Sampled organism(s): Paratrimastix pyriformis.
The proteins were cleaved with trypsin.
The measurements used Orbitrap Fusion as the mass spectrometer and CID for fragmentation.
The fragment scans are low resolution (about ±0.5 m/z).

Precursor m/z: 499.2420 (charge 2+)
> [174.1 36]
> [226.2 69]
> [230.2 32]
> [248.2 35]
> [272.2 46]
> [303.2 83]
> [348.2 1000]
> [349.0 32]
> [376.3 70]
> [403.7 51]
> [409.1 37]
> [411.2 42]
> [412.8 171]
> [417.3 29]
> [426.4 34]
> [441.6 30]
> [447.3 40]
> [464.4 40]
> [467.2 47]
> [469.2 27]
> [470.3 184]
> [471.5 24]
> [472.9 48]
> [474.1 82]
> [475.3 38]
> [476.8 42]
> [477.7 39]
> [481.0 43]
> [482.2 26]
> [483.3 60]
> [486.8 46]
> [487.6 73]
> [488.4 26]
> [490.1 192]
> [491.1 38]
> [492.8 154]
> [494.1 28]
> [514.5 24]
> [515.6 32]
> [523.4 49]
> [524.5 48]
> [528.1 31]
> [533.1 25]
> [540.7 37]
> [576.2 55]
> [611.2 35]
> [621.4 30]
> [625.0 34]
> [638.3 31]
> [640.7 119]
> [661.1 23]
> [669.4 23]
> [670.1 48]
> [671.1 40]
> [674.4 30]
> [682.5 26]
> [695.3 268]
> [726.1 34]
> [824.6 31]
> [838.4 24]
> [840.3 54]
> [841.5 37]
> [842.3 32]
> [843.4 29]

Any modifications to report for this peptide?
Yes. Mods: acetylation on the N-terminus.

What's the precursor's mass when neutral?
Taking the proton mass 1.00728 off the m/z and then multiplying by 2 gives 996.469 Da.

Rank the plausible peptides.
(ac)-MEPQPTPR
Estimated confidence: highly likely, 90%
Could also be: none found

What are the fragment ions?
272.2: y2 | 470.3: y4 | 695.3: y6 | 348.2: y6++ | 824.6: y7 | 412.8: y7++ | 174.1: b1 | 303.2: b2 | 528.1: b4 | 490.1: p-H2O++

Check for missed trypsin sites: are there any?
Missed sites: 0.

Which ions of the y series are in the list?
y2, y4, y6 and y7.

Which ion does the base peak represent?
The annotation at m/z 348.2 is y6++, which stands for the last 6 residues (PQPTPR), charge 2+.